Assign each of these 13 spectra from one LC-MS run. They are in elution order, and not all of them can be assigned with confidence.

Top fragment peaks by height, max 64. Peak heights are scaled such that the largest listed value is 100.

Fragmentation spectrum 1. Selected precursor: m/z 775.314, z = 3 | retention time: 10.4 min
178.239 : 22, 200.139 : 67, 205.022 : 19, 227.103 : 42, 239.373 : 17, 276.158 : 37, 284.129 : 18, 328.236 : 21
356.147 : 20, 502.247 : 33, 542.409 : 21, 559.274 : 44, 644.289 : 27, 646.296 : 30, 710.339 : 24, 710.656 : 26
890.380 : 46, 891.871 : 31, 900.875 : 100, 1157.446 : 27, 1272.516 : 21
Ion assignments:
- 200.139: b2+
- 227.103: internal-PE
- 276.158: y2+
- 328.236: b3+
- 356.147: internal-PEE
- 502.247: y4+
- 559.274: y5+
- 646.296: y6+
- 890.380: y8+
Candidate: AKKPESS[Phospho]KDS[Phospho]SEDESGPEEK
Reliability: very low
Other contenders: AKKPES[Phospho]SKDS[Phospho]SEDESGPEEK (very low); AKKPES[Phospho]S[Phospho]KDSSEDESGPEEK (very low); AKKPESSKDS[Phospho]S[Phospho]EDESGPEEK (very low)
Too few site-determining ions to place the modification firmly.
Measured neutral mass: 2322.920 Da

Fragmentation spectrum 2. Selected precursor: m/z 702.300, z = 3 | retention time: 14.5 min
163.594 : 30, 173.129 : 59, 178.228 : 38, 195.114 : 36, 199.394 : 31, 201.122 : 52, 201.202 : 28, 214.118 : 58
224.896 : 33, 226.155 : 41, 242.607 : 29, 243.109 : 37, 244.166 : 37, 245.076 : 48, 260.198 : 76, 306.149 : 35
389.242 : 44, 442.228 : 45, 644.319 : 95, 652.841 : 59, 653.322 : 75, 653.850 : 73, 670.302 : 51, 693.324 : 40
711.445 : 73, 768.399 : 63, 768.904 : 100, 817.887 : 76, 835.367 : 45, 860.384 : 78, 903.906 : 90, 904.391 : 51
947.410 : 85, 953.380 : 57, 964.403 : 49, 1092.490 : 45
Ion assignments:
- 173.129: a2+
- 201.122: b2+
- 260.198: y2+
- 389.242: y3+
- 835.367: y7+
- 860.384: y15-H3PO4++
- 903.906: y16-H3PO4++
- 947.410: y17-H3PO4++
- 964.403: y8+
- 1092.490: y9+
Candidate: LSSGS[Phospho]EEDKKEEDSDEIK
Reliability: medium
Other contenders: LSS[Phospho]GSEEDKKEEDSDEIK (very low)
Too few site-determining ions to place the modification firmly.
From protein: Cysteine and histidine-rich domain-containing protein 1 (Chordc1, Q9D1P4)
Location: 135-152
Measured neutral mass: 2103.878 Da

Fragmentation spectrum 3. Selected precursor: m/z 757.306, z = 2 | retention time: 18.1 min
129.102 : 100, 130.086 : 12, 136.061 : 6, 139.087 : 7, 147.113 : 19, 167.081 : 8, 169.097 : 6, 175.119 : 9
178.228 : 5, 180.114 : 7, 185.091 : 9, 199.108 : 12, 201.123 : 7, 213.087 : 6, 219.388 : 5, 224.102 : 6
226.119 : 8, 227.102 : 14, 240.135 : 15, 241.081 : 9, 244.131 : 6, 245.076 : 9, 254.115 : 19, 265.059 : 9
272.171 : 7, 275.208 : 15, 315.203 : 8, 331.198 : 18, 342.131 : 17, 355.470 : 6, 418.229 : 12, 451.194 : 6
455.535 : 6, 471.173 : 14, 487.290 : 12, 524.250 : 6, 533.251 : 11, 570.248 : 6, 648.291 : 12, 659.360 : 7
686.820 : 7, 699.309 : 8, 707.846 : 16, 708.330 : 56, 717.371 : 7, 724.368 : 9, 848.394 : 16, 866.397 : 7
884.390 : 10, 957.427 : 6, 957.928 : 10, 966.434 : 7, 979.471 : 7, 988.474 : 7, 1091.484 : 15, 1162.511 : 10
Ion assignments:
- 129.102: y1-H2O+
- 130.086: y1-NH3+
- 147.113: y1+
- 167.081: b2-H3PO4+
- 254.115: b3-H3PO4+
- 265.059: b2+
- 331.198: y3+
- 418.229: y4+
- 533.251: y5+
- 648.291: y6+
- 708.330: parent-H3PO4++
- 848.394: y8+
- 1091.484: y10+
- 1162.511: y11+
Candidate: S[Phospho]PSADQSLDDSPSK
Reliability: fairly high
Other contenders: SPS[Phospho]ADQSLDDSPSK (very low)
Too few site-determining ions to place the modification firmly.
Monoisotopic mass: 1512.5981 Da
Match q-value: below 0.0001
From protein: Potassium voltage-gated channel subfamily KQT member 2 (Kcnq2, Q9Z351)
Location: 438-451
Measured neutral mass: 1512.597 Da

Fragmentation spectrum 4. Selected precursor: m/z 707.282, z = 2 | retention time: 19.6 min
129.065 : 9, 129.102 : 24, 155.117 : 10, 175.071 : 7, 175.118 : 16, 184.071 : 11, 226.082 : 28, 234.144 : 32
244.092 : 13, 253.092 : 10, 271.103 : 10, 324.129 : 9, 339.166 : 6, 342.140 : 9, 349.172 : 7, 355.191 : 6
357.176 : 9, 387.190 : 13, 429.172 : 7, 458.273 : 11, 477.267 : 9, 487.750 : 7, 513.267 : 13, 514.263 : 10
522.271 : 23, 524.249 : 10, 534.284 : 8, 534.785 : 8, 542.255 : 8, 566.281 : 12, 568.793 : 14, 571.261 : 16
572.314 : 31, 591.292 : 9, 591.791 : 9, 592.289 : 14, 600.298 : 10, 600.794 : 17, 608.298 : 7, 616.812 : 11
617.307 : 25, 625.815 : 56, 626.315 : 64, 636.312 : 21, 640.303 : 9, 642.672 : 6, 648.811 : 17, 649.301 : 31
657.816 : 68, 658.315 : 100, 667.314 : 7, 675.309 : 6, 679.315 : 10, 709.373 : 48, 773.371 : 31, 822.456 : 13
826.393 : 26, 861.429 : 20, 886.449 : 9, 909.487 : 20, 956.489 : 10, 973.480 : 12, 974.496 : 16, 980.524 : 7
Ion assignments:
- 129.102: y1-H2O+
- 175.071: b2+
- 234.144: y2+
- 244.092: b3-H3PO4+
- 349.172: y3+
- 357.176: b4-H3PO4+
- 477.267: y4+
- 571.261: y10-H3PO4++
- 592.289: y5+
- 861.429: y8-H3PO4+
- 974.496: y9-H3PO4+
Candidate: SSS[Phospho]IS[Phospho]SIDKDSK
Reliability: low
Other contenders: SSS[Phospho]ISS[Phospho]IDKDSK (very low)
Too few site-determining ions to place the modification firmly.
From protein: Syntaxin-binding protein 5-like (Stxbp5l, Q5DQR4)
Location: 817-828
Measured neutral mass: 1412.549 Da

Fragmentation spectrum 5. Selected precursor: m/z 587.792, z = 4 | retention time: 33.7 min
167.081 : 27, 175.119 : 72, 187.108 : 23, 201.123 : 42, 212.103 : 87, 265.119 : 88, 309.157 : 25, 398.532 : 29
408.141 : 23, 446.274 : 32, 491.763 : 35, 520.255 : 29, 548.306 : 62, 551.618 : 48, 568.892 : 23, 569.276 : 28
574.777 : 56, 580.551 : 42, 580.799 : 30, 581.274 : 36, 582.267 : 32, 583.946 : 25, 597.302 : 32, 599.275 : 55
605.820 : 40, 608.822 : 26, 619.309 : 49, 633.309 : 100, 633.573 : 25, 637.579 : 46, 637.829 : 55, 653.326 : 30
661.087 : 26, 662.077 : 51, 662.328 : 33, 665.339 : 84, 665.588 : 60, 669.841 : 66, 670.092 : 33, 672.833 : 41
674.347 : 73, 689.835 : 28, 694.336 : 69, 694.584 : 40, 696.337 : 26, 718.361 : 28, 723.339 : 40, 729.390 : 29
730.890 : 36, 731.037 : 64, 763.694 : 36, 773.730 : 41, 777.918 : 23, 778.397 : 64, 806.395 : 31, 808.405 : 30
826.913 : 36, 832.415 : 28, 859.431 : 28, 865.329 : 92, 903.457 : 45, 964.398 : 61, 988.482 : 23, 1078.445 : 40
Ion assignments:
- 551.618: y15+++
- 574.777: y10++
- 581.274: b6-H2O+
- 599.275: b6+
- 672.833: y12++
- 696.337: b7+
- 729.390: y14-H3PO4++
- 777.918: y15-H3PO4++
- 778.397: y14++
- 826.913: y15++
Candidate: QGQDVAPPPNPVPQRTS[Phospho]PTGPK
Reliability: low
Other contenders: QGQDVAPPPNPVPQRTSPT[Phospho]GPK (very low); QGQDVAPPPNPVPQRT[Phospho]SPTGPK (very low)
Too few site-determining ions to place the modification firmly.
Measured neutral mass: 2347.139 Da

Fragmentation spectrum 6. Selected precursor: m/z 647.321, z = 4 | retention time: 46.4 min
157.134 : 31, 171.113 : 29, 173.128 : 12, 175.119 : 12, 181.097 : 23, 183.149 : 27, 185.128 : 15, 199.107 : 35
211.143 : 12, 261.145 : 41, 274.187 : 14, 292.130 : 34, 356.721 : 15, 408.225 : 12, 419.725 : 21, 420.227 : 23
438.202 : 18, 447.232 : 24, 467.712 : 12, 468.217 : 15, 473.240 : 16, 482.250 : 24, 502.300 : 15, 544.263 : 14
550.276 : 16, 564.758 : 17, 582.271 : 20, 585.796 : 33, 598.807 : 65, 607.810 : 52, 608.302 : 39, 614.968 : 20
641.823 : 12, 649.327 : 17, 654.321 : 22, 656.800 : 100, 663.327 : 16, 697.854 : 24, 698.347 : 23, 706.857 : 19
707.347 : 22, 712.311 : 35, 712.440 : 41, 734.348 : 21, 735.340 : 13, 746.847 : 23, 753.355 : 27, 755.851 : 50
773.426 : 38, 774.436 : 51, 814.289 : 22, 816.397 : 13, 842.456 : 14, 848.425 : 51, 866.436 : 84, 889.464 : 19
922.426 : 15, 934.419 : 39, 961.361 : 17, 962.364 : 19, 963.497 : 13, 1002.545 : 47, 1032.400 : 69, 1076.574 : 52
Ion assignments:
- 157.134: a2+
- 175.119: y1+
- 185.128: b2+
- 438.202: y12+++
- 447.232: y4+
- 473.240: b9-H2O++
- 482.250: b9++
- 564.758: y10++
- 607.810: y12-H3PO4++
- 656.800: y12++
- 706.857: y14-H3PO4++
- 735.340: b7-H2O+
- 746.847: y14-H2O++
- 753.355: b7+
- 755.851: y14++
- 773.426: y7+
- 842.456: y8-H3PO4+
- 848.425: b8-H2O+
- 866.436: b8+
- 963.497: b9+
- 1076.574: b10+
Candidate: ALEQSHSLPLPTPSSTS[Phospho]PTKGNTR
Reliability: medium
Other contenders: ALEQSHSLPLPTPSS[Phospho]TSPTKGNTR (very low)
Too few site-determining ions to place the modification firmly.
From protein: Guanine nucleotide exchange factor DBS (Mcf2l, Q64096)
Location: 960-983
Measured neutral mass: 2585.255 Da

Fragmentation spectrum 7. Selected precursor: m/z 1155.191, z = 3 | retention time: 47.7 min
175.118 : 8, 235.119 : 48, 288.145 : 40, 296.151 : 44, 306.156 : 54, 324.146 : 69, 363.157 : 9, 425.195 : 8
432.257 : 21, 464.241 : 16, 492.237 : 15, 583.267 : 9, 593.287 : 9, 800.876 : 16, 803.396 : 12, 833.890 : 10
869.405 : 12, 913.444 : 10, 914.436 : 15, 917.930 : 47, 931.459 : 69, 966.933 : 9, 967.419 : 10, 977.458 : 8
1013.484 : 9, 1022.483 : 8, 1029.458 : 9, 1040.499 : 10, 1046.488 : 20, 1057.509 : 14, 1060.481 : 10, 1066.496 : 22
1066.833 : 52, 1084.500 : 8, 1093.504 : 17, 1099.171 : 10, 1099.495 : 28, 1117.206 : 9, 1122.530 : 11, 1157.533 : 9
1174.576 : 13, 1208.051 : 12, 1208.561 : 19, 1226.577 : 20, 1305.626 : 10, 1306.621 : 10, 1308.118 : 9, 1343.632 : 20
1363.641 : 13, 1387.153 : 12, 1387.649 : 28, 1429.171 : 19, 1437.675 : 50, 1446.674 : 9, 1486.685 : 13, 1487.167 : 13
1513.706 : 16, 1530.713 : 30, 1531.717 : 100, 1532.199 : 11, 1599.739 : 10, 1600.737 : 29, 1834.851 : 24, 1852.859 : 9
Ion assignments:
- 175.118: y1+
- 235.119: internal-PH
- 288.145: b3-H2O+
- 296.151: internal-HW-CO
- 306.156: b3+
- 324.146: internal-HW
- 425.195: internal-HWT
- 432.257: y4+
- 464.241: a4+
- 492.237: b4+
- 593.287: b5+
- 800.876: y16-H3PO4++
- 803.396: y9+
- 869.405: y17-H3PO4++
- 913.444: y10-H2O+
- 914.436: y10-NH3+
- 917.930: b18-H3PO4++
- 931.459: y10+
- 966.933: b18++
- 1029.458: y11-NH3+
- 1046.488: y11+
- 1057.509: y21-H3PO4++
- 1122.530: parent-H3PO4+++
- 1157.533: y12-NH3+
- 1174.576: y12+
- 1208.051: y24-H3PO4++
- 1208.561: y24-H3PO4++ 13C
- 1305.626: y13+
- 1306.621: y13+ 13C
- 1308.118: y26-H3PO4++
- 1343.632: y27-H3PO4++
- 1387.153: y28-H3PO4++
- 1387.649: y28-H3PO4++ 13C
- 1437.675: y29-H3PO4++
- 1486.685: y29++
- 1513.706: b15-H2O+
- 1530.713: y30-H3PO4++
- 1531.717: b15+
- 1600.737: y16-H3PO4+
- 1834.851: b18-H3PO4+
Candidate: APHWTSASLTEAAAHPHS[Phospho]PEMKDQGGAGEGLSR
Reliability: high
Monoisotopic mass: 3462.5412 Da
From protein: Microtubule-associated protein 2 (Map2, P20357)
Location: 11-43
Measured neutral mass: 3462.551 Da

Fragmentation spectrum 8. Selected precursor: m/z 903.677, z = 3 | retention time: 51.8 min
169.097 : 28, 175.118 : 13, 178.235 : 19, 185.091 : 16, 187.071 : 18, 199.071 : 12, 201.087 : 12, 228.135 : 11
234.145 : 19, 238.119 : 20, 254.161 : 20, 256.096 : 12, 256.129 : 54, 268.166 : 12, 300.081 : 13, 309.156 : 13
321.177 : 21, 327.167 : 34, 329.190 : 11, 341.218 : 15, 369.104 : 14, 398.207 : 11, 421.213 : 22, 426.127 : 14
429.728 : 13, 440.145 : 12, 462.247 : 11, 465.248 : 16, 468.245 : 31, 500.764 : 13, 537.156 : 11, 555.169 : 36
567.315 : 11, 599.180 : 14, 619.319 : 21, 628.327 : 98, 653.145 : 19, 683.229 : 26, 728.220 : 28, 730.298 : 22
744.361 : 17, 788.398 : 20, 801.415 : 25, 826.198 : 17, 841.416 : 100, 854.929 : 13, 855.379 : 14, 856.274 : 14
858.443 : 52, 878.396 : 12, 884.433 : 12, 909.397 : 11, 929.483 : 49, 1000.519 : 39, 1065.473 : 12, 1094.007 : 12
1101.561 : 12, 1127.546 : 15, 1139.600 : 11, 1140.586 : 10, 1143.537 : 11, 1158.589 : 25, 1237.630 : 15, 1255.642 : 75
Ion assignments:
- 187.071: internal-GE
- 234.145: y2+
- 238.119: internal-PGT-H2O
- 256.129: internal-PGT
- 321.177: y3+
- 327.167: internal-PGTA
- 421.213: y8-NH3++
- 429.728: y8++
- 465.248: y9++
- 468.245: y4+
- 500.764: y10++
- 567.315: y5+
- 619.319: y13-H2O++
- 628.327: y13++
- 826.198: b7-H3PO4+
- 841.416: y8-NH3+
- 858.443: y8+
- 929.483: y9+
- 1000.519: y10+
- 1101.561: y11+
- 1140.586: y12-H2O+
- 1158.589: y12+
- 1237.630: y13-H2O+
- 1255.642: y13+
Candidate: [Acetyl]-MDS[Phospho]DS[Phospho]GEQSEGEPGTAAGPHVFSSK
Reliability: medium
Other contenders: [Acetyl]-MDSDS[Phospho]GEQS[Phospho]EGEPGTAAGPHVFSSK (very low); [Acetyl]-MDS[Phospho]DSGEQS[Phospho]EGEPGTAAGPHVFSSK (very low)
Too few site-determining ions to place the modification firmly.
From protein: Tumor necrosis factor alpha-induced protein 8-like protein 3 (Tnfaip8l3, Q3TBL6)
Location: 1-25
Measured neutral mass: 2708.009 Da

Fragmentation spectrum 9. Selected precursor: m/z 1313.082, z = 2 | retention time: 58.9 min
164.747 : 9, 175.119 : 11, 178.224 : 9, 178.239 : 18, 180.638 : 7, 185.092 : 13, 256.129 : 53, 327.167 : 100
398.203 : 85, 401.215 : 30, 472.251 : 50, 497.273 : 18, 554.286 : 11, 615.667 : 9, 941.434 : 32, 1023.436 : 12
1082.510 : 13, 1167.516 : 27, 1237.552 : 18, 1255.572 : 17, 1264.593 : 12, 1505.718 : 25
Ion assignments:
- 175.119: y1+
- 185.092: b2+
- 256.129: b3+
- 327.167: b4+
- 398.203: b5+
- 401.215: y3+
- 472.251: y4+
- 497.273: b6+
- 941.434: y9+
Candidate: [Acetyl]-AAAAAVGPGLGSGPGDS[Phospho]PEGPEADAPER
Reliability: medium
Other contenders: [Acetyl]-AAAAAVGPGLGS[Phospho]GPGDSPEGPEADAPER (very low)
Too few site-determining ions to place the modification firmly.
From protein: Vacuolar protein sorting-associated protein 51 homolog (Vps51, Q3UVL4)
Location: 2-29
Measured neutral mass: 2624.149 Da

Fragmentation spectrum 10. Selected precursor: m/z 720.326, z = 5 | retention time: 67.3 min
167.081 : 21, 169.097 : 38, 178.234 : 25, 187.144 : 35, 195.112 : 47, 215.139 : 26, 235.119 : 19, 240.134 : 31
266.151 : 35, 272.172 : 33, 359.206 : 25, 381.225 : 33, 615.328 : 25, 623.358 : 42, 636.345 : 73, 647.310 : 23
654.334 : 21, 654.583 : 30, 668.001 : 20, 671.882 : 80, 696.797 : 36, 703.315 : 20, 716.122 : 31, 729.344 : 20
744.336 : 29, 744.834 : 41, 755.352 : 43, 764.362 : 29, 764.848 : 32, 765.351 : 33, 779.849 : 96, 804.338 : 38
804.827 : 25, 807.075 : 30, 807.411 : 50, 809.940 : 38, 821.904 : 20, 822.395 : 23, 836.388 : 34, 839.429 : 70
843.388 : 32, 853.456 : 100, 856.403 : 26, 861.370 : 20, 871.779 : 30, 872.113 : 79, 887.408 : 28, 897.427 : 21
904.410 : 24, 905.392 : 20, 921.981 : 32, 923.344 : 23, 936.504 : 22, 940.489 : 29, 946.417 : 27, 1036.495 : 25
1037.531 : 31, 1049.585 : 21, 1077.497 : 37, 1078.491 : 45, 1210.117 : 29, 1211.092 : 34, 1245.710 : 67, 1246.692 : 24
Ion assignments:
- 381.225: y3+
- 636.345: y6+
- 647.310: b11-H3PO4++
- 744.336: y14++
- 744.834: y14++ 13C
- 764.362: b13-H3PO4++
- 779.849: y15++
- 804.338: b13-H2O++
- 804.827: b13-NH3++
- 836.388: y16++
- 861.370: b14-NH3++
- 1077.497: y10+
- 1078.491: y10+ 13C
Candidate: FRT[Phospho]PSELHNDNFSLSTIAEGSHPNDDPSAPHK
Reliability: low
Other contenders: FRTPS[Phospho]ELHNDNFSLSTIAEGSHPNDDPSAPHK (very low)
Too few site-determining ions to place the modification firmly.
From protein: Isoform 2 of Chondroitin sulfate proteoglycan 5 (Cspg5, Q71M36-2)
Location: 463-494
Measured neutral mass: 3596.594 Da

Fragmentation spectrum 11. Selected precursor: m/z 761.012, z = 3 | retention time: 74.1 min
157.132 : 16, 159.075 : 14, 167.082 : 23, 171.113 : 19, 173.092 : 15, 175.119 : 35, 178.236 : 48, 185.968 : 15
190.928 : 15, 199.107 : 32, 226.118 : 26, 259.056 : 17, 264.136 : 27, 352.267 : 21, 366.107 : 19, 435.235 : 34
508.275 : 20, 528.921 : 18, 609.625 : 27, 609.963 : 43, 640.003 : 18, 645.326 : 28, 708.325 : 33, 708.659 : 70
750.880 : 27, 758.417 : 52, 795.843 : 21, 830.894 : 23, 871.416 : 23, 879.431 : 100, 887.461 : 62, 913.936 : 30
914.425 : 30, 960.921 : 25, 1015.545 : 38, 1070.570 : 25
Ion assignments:
- 159.075: b2+
- 171.113: internal-PT-CO
- 175.119: y1+
- 199.107: internal-PT
- 508.275: y8++
- 645.326: y5+
- 750.880: y12++
- 830.894: y13++
- 913.936: y15-H3PO4++
- 1015.545: y8+
Candidate: SAPTS[Phospho]PC[Carbamidomethyl]DQELKELENNIR
Reliability: fairly high
Monoisotopic mass: 2280.0093 Da
From protein: Protein kinase C epsilon type (Prkce, P16054)
Location: 346-364
Measured neutral mass: 2280.014 Da

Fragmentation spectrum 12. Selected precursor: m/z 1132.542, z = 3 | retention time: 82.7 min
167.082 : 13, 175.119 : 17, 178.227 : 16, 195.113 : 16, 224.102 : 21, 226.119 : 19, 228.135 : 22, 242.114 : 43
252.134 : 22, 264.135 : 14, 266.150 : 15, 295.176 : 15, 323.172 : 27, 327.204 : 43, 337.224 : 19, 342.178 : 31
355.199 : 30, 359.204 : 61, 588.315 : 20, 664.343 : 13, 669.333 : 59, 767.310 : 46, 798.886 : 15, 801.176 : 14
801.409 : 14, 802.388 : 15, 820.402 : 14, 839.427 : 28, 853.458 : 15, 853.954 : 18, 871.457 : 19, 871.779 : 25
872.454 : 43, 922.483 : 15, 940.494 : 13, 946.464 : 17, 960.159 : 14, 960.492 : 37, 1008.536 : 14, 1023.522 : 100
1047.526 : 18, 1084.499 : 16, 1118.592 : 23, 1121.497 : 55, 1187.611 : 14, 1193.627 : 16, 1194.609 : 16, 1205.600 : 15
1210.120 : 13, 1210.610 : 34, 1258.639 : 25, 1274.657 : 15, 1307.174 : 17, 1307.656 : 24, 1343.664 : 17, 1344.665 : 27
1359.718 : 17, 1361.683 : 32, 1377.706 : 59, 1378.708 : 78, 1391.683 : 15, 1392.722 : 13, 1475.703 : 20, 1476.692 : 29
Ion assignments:
- 175.119: y1+
- 224.102: internal-PSG-H2O
- 228.135: b2+
- 242.114: internal-PSG
- 252.134: internal-PPG
- 342.178: b3+
- 355.199: internal-GLPS
- 359.204: y3+
- 669.333: y7-H3PO4+
- 767.310: y7+
- 1023.522: y11-H3PO4+
- 1121.497: y11+
- 1187.611: b12-H3PO4+
- 1193.627: y13-H3PO4+
- 1274.657: b13-H3PO4+
- 1361.683: b14-H3PO4+
- 1377.706: y15-H3PO4+
- 1378.708: y15-H3PO4+ 13C
- 1475.703: y15+
Candidate: LNNLS[Phospho]PASHLASSSPPPGLPSGLPSGLPSGS[Phospho]PSR
Reliability: very low
Other contenders: LNNLSPASHLASSS[Phospho]PPPGLPSGLPSGLPSGS[Phospho]PSR (very low); LNNLSPASHLAS[Phospho]SSPPPGLPSGLPSGLPSGS[Phospho]PSR (very low); LNNLS[Phospho]PASHLASSSPPPGLPSGLPSGLPS[Phospho]GSPSR (very low)
Too few site-determining ions to place the modification firmly.
Measured neutral mass: 3394.604 Da

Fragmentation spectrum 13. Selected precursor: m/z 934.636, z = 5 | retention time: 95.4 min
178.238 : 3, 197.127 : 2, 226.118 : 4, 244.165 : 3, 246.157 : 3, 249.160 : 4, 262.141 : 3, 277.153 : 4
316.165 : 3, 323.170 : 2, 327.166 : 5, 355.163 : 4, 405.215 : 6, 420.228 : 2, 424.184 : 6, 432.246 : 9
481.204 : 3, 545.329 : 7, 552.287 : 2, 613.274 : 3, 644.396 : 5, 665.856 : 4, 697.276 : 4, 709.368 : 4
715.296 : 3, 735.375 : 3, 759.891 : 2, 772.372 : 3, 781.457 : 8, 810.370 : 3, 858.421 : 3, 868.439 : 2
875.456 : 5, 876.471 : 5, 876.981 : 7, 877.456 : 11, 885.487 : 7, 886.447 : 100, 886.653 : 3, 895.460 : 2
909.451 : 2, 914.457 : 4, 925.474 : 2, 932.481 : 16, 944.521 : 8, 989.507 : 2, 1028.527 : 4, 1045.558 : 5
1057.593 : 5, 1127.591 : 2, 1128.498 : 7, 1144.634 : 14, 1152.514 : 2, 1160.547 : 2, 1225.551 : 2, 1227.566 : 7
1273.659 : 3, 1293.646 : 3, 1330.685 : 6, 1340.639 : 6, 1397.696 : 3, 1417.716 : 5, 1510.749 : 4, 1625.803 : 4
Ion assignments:
- 246.157: y2+
- 249.160: a2+
- 277.153: b2+
- 405.215: b3+
- 552.287: b4+
- 858.421: y8-NH3+
- 875.456: y8+
- 914.457: y9-H2O+
- 932.481: y9+
- 1028.527: y10-NH3+
- 1045.558: y10+
- 1127.591: y11-NH3+
- 1144.634: y11+
Candidate: IYQFPDC[Carbamidomethyl]DSDEDEDFKLQDQALKES[Phospho]IPFAVIGSNTVVEAR
Reliability: low
Other contenders: IYQFPDC[Carbamidomethyl]DS[Phospho]DEDEDFKLQDQALKESIPFAVIGSNTVVEAR (very low)
Too few site-determining ions to place the modification firmly.
Measured neutral mass: 4668.144 Da

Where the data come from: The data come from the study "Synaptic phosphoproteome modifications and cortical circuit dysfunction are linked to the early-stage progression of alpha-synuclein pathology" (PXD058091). Sample species: Mus musculus. Experimental condition: strain: C57; material: sensorimotor cortex homogenate; treatment: monomeric alpha-synuclein (control); time: 3 months post-injection; extract: phosphopeptide enrichment (PolyMAC). Proteins were subjected to digestion with trypsin. The instrument in this experiment was Orbitrap Fusion Lumos; ions were fragmented by HCD.